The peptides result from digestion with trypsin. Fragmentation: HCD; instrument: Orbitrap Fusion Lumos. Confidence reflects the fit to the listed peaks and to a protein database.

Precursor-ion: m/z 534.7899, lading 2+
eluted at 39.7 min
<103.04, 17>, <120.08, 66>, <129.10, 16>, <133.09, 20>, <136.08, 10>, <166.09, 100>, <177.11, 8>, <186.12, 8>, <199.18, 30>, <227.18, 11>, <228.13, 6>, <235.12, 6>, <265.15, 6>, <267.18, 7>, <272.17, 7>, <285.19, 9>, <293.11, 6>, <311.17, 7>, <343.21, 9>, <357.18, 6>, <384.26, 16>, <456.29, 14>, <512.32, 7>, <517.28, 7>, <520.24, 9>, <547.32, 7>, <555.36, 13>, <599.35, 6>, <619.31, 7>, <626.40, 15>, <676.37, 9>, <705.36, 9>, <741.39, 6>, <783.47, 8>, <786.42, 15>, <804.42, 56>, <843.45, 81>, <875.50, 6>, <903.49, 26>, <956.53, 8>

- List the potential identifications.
  GKVVYEAGVF
ID confidence: confident, 99%
Competing matches: none

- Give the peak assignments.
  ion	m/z
y1	166.09
y2	265.15
b2	186.12
b3	285.19
b4	384.26
b5	547.32
b6	676.37
b8	804.42
b9	903.49
b3-H2O	267.18
b8-H2O	786.42
a9	875.50
int. AGV	228.13
int. YE	293.11
int. EAGV	357.18
imm(F)	120.08
imm(Y)	136.08

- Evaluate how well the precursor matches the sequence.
  Calc. m/z 534.7898, error +0.1 ppm.

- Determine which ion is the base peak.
  The annotation at m/z 166.09 is y1, which stands for the last residue (F), charge 1+.

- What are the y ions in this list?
  y1 and y2.

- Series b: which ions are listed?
  b2, b3, b4, b5, b6, b8 and b9.